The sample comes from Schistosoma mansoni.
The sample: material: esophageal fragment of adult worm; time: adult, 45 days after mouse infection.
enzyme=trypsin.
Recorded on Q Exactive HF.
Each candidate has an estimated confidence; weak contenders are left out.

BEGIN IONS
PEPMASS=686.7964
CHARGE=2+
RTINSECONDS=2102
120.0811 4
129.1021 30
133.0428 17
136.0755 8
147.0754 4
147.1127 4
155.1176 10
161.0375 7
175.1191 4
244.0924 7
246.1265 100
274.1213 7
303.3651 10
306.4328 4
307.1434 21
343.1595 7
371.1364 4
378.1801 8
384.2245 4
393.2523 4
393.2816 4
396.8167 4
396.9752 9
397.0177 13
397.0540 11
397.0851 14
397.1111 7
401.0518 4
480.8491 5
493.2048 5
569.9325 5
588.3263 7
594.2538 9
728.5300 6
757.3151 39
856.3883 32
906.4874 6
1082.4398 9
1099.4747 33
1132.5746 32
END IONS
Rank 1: C(cam)INEVYTDAC(cam)K - 99%
Modifications: carbamidomethylation on C1 and carbamidomethylation on C10
Calculated monoisotopic mass: 1371.5799 Da
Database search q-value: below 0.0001
Observed mass: 1371.578 Da
Stretches of unproven order: C1-I2, N3-E4
Peak assignments: [(129.1021, "y1-H2O"), (133.0428, "a1"), (136.0755, "immonium Y"), (147.1127, "y1"), (244.0924, "int. NE"), (246.1265, "a2"), (274.1213, "b2"), (307.1434, "y2"), (343.1595, "int. NEV"), (371.1364, "b3-NH3"), (378.1801, "y3"), (493.2048, "y4"), (594.2538, "y5"), (757.3151, "y6"), (856.3883, "y7"), (1082.4398, "y9-NH3"), (1099.4747, "y9")]